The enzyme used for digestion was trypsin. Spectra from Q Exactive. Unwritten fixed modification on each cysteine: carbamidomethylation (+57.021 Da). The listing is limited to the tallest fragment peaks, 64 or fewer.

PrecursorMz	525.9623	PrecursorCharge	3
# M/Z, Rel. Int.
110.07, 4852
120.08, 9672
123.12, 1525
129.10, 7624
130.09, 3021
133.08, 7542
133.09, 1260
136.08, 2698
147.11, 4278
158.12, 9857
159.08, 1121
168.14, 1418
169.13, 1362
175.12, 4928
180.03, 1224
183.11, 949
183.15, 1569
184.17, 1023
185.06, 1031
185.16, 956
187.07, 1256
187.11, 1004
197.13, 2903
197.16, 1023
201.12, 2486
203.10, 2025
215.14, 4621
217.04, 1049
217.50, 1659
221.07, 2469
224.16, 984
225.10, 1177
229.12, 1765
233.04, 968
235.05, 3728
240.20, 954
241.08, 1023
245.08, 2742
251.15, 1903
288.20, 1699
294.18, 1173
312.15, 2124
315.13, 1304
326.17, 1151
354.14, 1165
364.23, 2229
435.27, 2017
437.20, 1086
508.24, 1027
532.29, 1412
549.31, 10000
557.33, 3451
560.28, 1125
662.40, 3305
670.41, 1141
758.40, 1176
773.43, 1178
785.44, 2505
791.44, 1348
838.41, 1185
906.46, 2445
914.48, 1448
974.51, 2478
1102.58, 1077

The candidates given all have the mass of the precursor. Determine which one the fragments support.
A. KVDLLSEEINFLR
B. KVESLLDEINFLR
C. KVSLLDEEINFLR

Best fit: B
Matched b and y ions stand at 8 for A, 11 for B and 8 for C.

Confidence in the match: near certain, 99%
Peak identities: 549.31 (y4); 120.08 (imm. F); 175.12 (y1); 557.33 (b5); 662.40 (y5); 785.44 (b7); 906.46 (y7); 435.27 (y3); 288.20 (y2); 914.48 (b8); 532.29 (y4-17); 791.44 (y6); 773.43 (y6-18); 670.41 (b6)